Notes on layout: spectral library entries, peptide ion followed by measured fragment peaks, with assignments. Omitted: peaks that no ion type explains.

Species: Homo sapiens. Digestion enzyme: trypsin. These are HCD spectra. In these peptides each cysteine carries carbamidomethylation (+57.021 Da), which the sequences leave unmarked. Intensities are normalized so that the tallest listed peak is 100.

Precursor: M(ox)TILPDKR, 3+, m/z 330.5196
143.5974=5 y2-17^2+, 175.1191=29 y1, 187.1442=9 int(TI-28), 197.1286=21 int(TI-18), 199.1806=18 int(IL-28), 213.0868=5 int(PD), 215.1392=5 int(TI), 227.1753=5 int(IL),
249.0920=3 b2, 249.1445=3 y4-18^2+, 258.1505=51 y4^2+, 286.1866=3 y2-17, 303.2138=100 y2, 314.6923=19 y5^2+, 418.2408=15 y3, 515.2939=62 y4,
628.3777=8 y5
P(correct): 99%

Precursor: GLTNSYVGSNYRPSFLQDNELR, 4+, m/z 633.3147
120.0816=30 F immonium, 136.0760=36 Y immonium, 143.1185=41 a2, 171.1132=18 b2, 175.1197=43 y1, 216.0987=18 int(TN), 288.2036=33 y2, 417.2481=12 y3,
531.2923=50 y4, 618.2913=15 b6-18, 646.3160=100 y5, 756.3732=15 y6-18, 757.3524=39 y6-17, 774.3779=63 y6, 826.4150=16 y13^2+, 869.9370=18 y14^2+,
889.9296=29 y15-17^2+, 898.4462=86 y15^2+, 939.4725=20 y16-17^2+, 947.9776=36 y16^2+, 1029.5125=13 y17^2+
P(correct): 99%